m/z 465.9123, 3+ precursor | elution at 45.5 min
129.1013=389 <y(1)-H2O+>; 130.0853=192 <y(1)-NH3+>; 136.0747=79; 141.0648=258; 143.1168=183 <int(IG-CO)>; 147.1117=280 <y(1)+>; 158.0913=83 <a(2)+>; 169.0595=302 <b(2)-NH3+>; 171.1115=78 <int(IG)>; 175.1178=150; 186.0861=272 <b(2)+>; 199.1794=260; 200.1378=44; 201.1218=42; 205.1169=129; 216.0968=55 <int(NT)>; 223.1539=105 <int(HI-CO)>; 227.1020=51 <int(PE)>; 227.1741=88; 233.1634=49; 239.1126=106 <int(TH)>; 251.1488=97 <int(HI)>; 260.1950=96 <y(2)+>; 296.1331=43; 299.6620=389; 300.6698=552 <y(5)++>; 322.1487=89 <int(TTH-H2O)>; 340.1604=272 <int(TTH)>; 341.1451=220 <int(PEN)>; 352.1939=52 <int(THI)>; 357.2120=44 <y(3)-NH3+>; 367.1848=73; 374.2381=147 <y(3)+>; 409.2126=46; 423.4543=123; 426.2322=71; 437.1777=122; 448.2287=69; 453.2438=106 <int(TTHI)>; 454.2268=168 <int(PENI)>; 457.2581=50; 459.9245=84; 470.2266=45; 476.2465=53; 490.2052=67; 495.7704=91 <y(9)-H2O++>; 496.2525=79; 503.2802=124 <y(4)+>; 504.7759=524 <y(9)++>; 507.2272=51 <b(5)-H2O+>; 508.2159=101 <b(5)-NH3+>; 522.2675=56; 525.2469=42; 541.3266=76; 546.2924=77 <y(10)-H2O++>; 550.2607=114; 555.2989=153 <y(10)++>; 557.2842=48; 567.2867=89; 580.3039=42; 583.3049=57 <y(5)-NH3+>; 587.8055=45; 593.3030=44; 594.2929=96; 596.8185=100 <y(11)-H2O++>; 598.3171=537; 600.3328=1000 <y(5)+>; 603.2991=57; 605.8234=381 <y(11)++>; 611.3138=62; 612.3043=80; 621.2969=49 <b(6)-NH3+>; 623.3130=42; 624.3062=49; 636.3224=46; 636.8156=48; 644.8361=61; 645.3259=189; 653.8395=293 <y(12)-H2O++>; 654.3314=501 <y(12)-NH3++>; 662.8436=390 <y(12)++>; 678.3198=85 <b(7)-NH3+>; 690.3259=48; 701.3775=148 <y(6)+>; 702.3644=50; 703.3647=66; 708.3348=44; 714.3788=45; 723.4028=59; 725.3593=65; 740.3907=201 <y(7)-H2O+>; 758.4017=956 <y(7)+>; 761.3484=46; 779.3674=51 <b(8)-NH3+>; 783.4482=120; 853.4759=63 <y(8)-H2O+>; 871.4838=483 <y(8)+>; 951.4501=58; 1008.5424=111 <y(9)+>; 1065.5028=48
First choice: ANTTHIGTPENIK
Reliability: 99%
PTMs: none
Monoisotopic mass: 1394.7154 Da

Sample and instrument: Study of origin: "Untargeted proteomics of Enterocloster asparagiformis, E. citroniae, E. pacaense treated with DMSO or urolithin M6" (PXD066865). Conditions of this sample: material: cell lysate; treatment: vehicle (DMSO); time: 4 h. The protease used was trypsin. For these measurements the instrument was Orbitrap Fusion.